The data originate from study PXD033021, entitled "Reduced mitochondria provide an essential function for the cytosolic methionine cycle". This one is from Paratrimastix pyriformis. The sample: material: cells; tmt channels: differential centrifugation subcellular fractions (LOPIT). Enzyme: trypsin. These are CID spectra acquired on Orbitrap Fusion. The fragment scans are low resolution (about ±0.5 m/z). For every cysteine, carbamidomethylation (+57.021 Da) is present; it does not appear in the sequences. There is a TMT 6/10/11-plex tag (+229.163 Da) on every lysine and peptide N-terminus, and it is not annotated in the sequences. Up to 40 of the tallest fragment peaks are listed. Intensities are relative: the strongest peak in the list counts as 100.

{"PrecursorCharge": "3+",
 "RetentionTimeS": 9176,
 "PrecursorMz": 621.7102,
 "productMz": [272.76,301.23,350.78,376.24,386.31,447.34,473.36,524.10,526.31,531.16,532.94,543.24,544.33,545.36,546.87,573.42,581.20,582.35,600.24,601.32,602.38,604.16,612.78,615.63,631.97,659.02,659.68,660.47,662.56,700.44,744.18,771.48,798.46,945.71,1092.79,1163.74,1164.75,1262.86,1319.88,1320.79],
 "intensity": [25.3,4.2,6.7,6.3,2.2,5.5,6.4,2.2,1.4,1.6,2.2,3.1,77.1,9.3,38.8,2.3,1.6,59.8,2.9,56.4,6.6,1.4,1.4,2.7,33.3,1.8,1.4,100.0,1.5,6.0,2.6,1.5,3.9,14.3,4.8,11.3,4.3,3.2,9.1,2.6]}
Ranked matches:
1. LLLGGDFFAVGPAK	99%
Calculated mass: 1862.1072 Da; Mass error: +0.9 ppm; Share of listed intensity explained: 95%; Backbone bonds with an ion: 8 of 13; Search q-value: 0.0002; Taxon: Paratrimastix pyriformis; Order not shown by the fragments: L1-D6
Ions assigned: 272.76 = y(3)^2 | 301.23 = y(4)^2 | 350.78 = y(5)^2 | 376.24 = y(1) | 386.31 = y(6)^2 | 447.34 = y(2) | 473.36 = b(7)^2 | 544.33 = y(3) | 545.36 = y(3) 13C | 546.87 = b(8)^2 | 573.42 = b(9)-H2O^2 | 582.35 = b(9)^2 | 601.32 = y(4) | 602.38 = y(4) 13C | 631.97 = b(10)^2 | 660.47 = b(11)^2 | 700.44 = y(5) | 771.48 = y(6) | 798.46 = b(6) | 945.71 = b(7) | 1092.79 = b(8) | 1163.74 = b(9) | 1164.75 = b(9) 13C | 1262.86 = b(10) | 1319.88 = b(11) | 1320.79 = b(11) 13C